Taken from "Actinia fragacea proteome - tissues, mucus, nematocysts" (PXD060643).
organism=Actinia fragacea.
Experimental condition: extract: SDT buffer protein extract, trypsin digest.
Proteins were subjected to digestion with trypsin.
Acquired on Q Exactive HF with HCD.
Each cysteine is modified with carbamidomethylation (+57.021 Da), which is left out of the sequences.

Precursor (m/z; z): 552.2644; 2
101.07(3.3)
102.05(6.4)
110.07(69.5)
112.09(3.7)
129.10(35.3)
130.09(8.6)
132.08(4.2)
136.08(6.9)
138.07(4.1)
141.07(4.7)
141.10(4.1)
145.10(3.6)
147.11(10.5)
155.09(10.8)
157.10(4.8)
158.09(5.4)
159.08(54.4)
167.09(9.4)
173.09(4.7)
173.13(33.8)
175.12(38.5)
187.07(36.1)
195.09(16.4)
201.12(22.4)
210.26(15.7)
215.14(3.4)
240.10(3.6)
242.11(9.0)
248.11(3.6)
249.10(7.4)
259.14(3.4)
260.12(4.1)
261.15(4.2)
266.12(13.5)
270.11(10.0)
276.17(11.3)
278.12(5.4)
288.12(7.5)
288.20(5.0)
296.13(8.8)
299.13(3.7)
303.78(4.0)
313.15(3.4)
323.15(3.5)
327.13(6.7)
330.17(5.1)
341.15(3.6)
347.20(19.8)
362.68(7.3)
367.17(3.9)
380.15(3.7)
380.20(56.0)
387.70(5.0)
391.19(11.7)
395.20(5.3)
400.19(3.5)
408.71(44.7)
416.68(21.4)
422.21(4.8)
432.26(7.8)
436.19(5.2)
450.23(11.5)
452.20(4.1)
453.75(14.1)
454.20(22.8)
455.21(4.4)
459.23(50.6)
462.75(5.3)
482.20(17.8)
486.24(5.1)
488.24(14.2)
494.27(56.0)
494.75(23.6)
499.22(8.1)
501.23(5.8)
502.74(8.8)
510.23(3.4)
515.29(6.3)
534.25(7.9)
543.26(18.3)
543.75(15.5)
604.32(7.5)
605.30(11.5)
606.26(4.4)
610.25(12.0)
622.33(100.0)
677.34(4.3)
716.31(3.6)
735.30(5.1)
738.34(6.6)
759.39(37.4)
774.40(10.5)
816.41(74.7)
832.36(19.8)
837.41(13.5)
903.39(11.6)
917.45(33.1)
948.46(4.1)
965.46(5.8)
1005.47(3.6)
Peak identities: 101.07 imm. Q | 110.07 imm. H | 112.09 imm. R-NH3 | 145.10 AT-CO internal | 158.09 y1-NH3 | 159.08 a2 | 167.09 GH-CO internal | 173.09 AT internal | 175.12 y1 | 187.07 b2 | 195.09 GH internal | 259.14 y2-NH3 | 260.12 a3 | 266.12 HQ internal | 270.11 b3-H2O | 276.17 y2 | 278.12 TGH-H2O internal | 288.12 b3 | 296.13 TGH internal | 323.15 GHQ internal | 327.13 b4-H2O | 330.17 y3-NH3 | 347.20 y3 | 367.17 ATGH internal | 380.20 y6 2+ | 400.19 y7-NH3 2+ | 408.71 y7 2+ | 450.23 y8-H2O 2+ | 454.20 a5 | 459.23 y8 2+ | 482.20 b5 | 486.24 y9-NH3 2+ | 494.27 y4 | 494.75 y9 2+ | 543.26 parent-H2O 2+ | 543.75 parent-NH3 2+ | 604.32 y5-H2O | 605.30 y5-NH3 | 610.25 b6 | 622.33 y5 | 759.39 y6 | 816.41 y7 | 917.45 y8
Possible sequences:
- DATGHQFATR (confident)
Chemical formula: C46H70N16O16; Calculated mass: 1102.5156 Da; Error: -1.2 ppm; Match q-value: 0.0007; Protein: 40S ribosomal protein S4 (LOC116290685, A0A6P8HDA6); Residues: 240-249; Neutral mass: 1102.514 Da; Residues whose order the peaks leave open: none